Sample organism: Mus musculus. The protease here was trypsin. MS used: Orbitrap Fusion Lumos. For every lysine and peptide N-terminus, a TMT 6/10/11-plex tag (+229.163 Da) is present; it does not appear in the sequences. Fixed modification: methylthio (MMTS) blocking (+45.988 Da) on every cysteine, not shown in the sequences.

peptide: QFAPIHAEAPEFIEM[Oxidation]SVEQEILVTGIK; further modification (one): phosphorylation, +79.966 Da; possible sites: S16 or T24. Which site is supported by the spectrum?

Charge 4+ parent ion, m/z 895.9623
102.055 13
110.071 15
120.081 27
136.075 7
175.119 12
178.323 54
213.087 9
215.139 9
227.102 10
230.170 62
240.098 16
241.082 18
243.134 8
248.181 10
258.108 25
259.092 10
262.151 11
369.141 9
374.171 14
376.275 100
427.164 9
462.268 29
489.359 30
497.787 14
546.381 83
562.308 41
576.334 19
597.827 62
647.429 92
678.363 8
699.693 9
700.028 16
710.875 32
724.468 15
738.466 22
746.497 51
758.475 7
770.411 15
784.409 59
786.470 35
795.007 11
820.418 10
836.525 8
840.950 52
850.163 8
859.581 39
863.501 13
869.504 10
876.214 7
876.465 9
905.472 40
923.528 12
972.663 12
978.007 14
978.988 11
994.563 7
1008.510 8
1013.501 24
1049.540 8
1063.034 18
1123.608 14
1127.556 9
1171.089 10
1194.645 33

S16 is the site: QFAPIHAEAPEFIEM[Oxidation]S[Phospho]VEQEILVTGIK. The modification must be on S16, not on T24, to fit y(4)+ at 647.429, y(5)+ at 746.497 and y(6)+ at 859.581.

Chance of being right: 0.99
Annotated peaks: 102.055 -> immonium E, 110.071 -> immonium H, 120.081 -> immonium F, 215.139 -> int IE-CO, 227.102 -> int PE, 230.170 -> tag ion, 240.098 -> int EQ-H2O, 243.134 -> int IE, 258.108 -> int EQ, 374.171 -> int PEF, 376.275 -> y(1)+, 462.268 -> b(6)++, 489.359 -> y(2)+, 497.787 -> b(7)++, 546.381 -> y(3)+, 562.308 -> b(8)++, 576.334 -> b(3)+, 597.827 -> b(9)++, 647.429 -> y(4)+, 710.875 -> b(11)++, 746.497 -> y(5)+, 758.475 -> a(5)+, 784.409 -> b(12)++, 786.470 -> b(5)+, 840.950 -> b(13)++, 859.581 -> y(6)+, 905.472 -> b(14)++, 923.528 -> b(6)+, 972.663 -> y(7)+, 978.988 -> b(15)++, 994.563 -> b(7)+, 1013.501 -> b(16)-H3PO4++, 1063.034 -> b(17)-H3PO4++, 1123.608 -> b(8)+, 1127.556 -> b(18)-H3PO4++, 1194.645 -> b(9)+